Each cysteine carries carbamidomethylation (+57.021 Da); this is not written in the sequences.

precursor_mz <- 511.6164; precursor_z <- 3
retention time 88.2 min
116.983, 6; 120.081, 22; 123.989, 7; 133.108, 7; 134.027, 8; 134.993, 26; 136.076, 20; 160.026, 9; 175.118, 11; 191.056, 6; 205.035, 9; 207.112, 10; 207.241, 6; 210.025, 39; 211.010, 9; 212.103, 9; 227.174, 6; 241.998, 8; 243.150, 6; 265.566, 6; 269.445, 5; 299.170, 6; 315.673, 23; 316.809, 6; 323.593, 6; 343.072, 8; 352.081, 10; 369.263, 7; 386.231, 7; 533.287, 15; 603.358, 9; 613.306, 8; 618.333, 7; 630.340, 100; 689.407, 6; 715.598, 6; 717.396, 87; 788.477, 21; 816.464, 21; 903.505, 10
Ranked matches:
#1 VLRAYNVSPNMLR	confident
Formula: C67H113N21O18S
Monoisotopic mass: 1531.8293 Da
Error: -1.3 ppm
Intensity explained: 58%
Cleavages seen: 7 of 12
Order not fixed by the main ion series: V1-R3, A4-Y5, N10-L12
Peaks accounted for: 175.118 -> y1; 533.287 -> y4; 630.340 -> y5; 315.673 -> y5++; 369.263 -> b3; 603.358 -> b5; 717.396 -> b6; 816.464 -> b7; 903.505 -> b8; 613.306 -> y5-NH3; 689.407 -> a6; 788.477 -> a7; 212.103 -> int PN; 136.076 -> imm(Y)

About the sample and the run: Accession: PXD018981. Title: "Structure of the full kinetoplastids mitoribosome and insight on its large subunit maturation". Organisms in this study: Leishmania tarentolae and Trypanosoma cruzi cruzi. Peptides were generated by digestion with trypsin. Instrument used: Q Exactive.